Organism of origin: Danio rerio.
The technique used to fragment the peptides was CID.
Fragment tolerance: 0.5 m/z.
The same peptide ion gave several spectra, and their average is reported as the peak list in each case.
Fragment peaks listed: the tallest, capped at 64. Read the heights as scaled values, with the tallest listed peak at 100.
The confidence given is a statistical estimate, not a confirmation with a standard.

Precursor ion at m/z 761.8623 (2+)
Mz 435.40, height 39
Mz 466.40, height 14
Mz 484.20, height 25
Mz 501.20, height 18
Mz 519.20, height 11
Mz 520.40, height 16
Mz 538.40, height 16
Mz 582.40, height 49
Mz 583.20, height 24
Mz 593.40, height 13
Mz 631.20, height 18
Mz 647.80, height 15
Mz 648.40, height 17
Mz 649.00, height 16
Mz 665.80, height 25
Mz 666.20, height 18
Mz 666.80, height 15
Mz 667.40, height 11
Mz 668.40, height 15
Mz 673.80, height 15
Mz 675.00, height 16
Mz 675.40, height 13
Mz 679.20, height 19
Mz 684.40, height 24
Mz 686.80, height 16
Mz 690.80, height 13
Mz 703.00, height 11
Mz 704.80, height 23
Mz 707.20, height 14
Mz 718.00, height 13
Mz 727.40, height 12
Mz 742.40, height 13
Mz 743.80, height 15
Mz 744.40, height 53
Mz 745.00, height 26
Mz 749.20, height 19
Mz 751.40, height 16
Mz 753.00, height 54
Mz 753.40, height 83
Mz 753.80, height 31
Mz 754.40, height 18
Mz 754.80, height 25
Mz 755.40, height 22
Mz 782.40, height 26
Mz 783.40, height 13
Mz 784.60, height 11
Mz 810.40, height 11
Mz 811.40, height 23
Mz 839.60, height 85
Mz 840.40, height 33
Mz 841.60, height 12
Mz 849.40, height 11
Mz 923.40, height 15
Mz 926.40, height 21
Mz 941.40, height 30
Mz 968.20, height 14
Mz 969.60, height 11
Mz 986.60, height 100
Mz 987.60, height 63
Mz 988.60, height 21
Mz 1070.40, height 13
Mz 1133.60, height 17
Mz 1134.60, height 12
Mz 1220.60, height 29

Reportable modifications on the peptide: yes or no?
No, there is none to report.

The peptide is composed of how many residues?
The peptide has 15 residues.

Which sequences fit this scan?
SSQSFFGSLFGGSSK
Confidence in the match: 0.99
Runners-up: -

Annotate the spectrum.
435.40 y5
582.40 y6
782.40 y8
839.60 y9
986.60 y10
1133.60 y11
1220.60 y12
675.00 y13++
684.40 b6
941.40 b9
969.60 y10-NH3
519.20 b5-H2O
520.40 b5-NH3
810.40 b8-H2O
811.40 b8-NH3
753.00 precursor-H2O++
783.40 y8 isotope
840.40 y9 isotope
987.60 y10 isotope
1134.60 y11 isotope

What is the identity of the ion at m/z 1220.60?
The peak at m/z 1220.60 is assigned to y12, which represents the last 12 residues (SFFGSLFGGSSK), charge 1+.

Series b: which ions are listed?
b6 and b9.

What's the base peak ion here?
It is y10 at m/z 986.60: the last 10 residues (FGSLFGGSSK), charge 1+.